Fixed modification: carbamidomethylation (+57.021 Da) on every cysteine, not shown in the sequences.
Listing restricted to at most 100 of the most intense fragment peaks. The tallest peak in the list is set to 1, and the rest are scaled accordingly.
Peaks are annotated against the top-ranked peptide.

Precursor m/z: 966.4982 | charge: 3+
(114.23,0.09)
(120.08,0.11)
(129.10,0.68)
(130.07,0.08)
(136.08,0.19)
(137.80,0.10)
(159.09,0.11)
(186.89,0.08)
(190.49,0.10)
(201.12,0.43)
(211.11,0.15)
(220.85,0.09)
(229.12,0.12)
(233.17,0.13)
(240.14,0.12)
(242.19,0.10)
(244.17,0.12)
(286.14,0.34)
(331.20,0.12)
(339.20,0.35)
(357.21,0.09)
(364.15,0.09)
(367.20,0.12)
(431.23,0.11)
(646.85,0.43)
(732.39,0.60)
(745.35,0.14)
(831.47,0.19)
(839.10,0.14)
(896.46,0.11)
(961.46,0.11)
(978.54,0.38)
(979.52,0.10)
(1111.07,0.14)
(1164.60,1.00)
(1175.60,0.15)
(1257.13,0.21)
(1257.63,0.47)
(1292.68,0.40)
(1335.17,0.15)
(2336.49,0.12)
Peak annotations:
120.08	imm. F
136.08	imm. Y
159.09	imm. W
201.12	a2
211.11	b2-H2O
229.12	b2
242.19	internal LK
286.14	b3
357.21	internal LKD
364.15	internal YEA
367.20	b4-H2O
431.23	y3
646.85	y11²⁺
732.39	y6
831.47	y7
978.54	y8
1111.07	y19²⁺
1164.60	y10
1175.60	y20²⁺
1257.13	y21²⁺
1257.63	y21²⁺ iso1
1292.68	y11
1335.17	y23²⁺
Interpretation: EVGVYEALKDDSWLKGEFVTTVQQR - highly likely
PTMs: none; Chemical formula: C130H201N33O42; Monoisotopic mass: 2896.4607 Da; Intensity explained: 69%; Backbone bonds with an ion: 11 of 24; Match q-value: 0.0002; Protein: Malate dehydrogenase, cytoplasmic (MDH1, P40925); Taxon: Homo sapiens; Precursor neutral mass: 2896.473 Da; Stretches of unproven order: E1-V2, A7-L14, G16-E17, T20-V22, Q23-R25

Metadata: Sampled organism(s): Homo sapiens. Experimental condition: run type: fraction series; material: kidney cortex biopsy, pooled; fraction: gel slice 17. The digesting enzyme was trypsin. Spectrometer: Q Exactive HF.